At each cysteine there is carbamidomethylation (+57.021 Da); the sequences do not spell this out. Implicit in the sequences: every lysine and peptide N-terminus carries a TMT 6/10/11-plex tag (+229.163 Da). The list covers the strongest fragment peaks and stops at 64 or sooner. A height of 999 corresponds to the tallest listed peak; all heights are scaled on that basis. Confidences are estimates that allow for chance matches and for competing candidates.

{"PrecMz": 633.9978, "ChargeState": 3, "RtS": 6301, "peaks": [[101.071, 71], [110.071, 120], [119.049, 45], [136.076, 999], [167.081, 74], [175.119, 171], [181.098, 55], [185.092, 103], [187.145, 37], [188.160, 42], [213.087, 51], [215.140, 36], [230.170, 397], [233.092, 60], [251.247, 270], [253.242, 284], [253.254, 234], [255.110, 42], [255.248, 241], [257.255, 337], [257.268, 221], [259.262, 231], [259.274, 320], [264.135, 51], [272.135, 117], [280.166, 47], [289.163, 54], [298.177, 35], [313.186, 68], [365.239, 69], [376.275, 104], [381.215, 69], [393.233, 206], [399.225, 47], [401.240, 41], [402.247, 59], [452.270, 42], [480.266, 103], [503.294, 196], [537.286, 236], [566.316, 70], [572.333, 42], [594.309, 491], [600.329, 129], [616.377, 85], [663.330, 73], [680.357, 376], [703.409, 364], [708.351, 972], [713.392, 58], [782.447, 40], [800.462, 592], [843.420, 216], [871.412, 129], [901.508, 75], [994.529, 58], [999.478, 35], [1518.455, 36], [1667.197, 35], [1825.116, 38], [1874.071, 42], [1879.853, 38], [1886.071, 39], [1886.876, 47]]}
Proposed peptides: {"YSGGNYQTPSLTINR": "almost certain, 99%"}
Modifications: only the fixed ones; Chemical formula: C80[13C]4H131N22[15N]O27; Mass error: +1.4 ppm; Bonds covered: 14 of 14; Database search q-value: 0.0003; Protein match: Obscurin-RhoGEF (MGAL_10B050380, A0A8B6D3Z8); Residues whose order the peaks leave open: none
Fragment matches:
101.071  imm(Q)
136.076  imm(Y)
167.081  int. PS-H2O
175.119  y1
185.092  int. PS
187.145  int. LT-CO
215.140  int. LT
230.170  whole tag
272.135  y2-NH3
280.166  int. PSL-H2O
289.163  y2
298.177  int. PSL
365.239  a1
393.233  b1
399.225  int. TPSL
402.247  y3
452.270  a2
480.266  b2
503.294  y4
537.286  b3
566.316  a4
594.309  b4
616.377  y5
680.357  a5
703.409  y6
708.351  b5
782.447  y7-H2O
800.462  y7
843.420  a6
871.412  b6
901.508  y8
999.478  b7

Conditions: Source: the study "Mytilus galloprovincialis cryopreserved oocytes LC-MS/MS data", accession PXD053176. The sample under study is from Mytilus galloprovincialis. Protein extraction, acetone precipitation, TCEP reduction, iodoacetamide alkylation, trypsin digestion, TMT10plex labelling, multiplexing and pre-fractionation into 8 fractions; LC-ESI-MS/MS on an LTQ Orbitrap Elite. Recorded for this sample: material: oocytes; multiplexed conditions: seawater control, DMSO 1.5 M, ethylene glycol 1.5 M, each cryoprotectant with flash freezing or monitored slow freezing; fraction: 4. Protein digestion was performed with trypsin. MS/MS acquired on LTQ Orbitrap Elite.